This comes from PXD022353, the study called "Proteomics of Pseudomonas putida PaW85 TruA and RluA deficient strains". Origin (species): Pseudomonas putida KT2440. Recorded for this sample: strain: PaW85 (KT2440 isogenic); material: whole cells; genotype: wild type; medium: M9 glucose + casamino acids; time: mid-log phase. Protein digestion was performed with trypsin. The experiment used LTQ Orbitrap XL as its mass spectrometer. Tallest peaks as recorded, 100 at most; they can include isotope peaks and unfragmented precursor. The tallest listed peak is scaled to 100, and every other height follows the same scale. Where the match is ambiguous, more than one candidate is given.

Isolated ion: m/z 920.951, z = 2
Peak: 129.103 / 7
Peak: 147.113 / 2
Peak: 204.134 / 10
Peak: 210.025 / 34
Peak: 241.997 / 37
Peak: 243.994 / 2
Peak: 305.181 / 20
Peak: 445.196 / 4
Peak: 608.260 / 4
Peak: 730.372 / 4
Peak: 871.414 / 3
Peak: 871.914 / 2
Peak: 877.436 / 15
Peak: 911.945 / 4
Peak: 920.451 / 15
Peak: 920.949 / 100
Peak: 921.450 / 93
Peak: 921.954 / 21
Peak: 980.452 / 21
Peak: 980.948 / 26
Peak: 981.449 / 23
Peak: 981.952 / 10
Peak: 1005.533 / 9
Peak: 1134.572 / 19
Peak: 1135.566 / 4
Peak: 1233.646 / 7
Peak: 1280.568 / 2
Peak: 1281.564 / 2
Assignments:
- 147.11: y(1)
- 204.13: y(2)
- 305.18: y(3)
- 730.37: y(8)
- 877.44: y(9)
- 1005.53: y(10)
- 1134.57: y(11)
- 1233.65: y(12)
- 871.41: y(16)++
- 445.20: b(4)
- 608.26: b(5)
- 129.10: y(1)-H2O
- 911.95: precursor-H2O++
- 920.95: precursor++
- 871.91: y(16)++ isotope
- 921.45: precursor++ isotope
- 921.95: precursor++ 2nd isotope
- 1135.57: y(11) isotope
Sequence: VSEEYVEKFTN[-17.0265]GAVTGK
Confidence in the match: moderate, 70%
Alternatives: nothing close
Precursor neutral mass: 1839.887 Da